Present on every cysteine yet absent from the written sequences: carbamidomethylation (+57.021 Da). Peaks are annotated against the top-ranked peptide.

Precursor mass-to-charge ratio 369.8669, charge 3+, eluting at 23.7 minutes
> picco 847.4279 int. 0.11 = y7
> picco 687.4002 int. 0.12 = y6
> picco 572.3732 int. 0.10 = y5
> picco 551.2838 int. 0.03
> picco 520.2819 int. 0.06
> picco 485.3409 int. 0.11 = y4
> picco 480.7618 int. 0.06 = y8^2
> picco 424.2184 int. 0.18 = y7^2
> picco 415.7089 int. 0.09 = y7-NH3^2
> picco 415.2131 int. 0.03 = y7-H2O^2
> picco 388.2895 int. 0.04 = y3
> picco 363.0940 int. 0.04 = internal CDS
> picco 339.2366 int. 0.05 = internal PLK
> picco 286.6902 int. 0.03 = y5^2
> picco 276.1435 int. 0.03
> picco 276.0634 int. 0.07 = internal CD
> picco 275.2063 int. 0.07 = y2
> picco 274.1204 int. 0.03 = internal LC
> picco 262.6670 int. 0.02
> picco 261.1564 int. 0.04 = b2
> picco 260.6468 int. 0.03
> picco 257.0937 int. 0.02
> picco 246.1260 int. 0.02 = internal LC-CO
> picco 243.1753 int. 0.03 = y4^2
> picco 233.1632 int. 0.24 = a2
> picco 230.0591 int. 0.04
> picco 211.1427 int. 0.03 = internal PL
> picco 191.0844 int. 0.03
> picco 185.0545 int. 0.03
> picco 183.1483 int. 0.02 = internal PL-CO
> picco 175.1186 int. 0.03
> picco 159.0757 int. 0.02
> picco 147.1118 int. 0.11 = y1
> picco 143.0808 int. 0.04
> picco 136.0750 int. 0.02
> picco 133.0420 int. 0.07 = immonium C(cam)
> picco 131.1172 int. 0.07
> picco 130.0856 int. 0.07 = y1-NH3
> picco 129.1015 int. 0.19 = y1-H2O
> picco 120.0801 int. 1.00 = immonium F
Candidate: FLCDSPLKK, 0.99
PTMs: only the fixed ones
Formula: C50H82N12O14S
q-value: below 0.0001
Taxon: Caenorhabditis elegans
Precursor neutral mass: 1106.579 Da
Stretches of unproven order: none

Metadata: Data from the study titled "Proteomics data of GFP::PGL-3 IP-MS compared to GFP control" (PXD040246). Sample organism: Caenorhabditis elegans. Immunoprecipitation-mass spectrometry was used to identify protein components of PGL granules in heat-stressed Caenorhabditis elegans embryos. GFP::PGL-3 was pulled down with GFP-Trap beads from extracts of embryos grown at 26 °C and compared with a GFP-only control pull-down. The sample was digested using trypsin. For these measurements the instrument was Orbitrap Exploris 480 and fragmentation was done by HCD.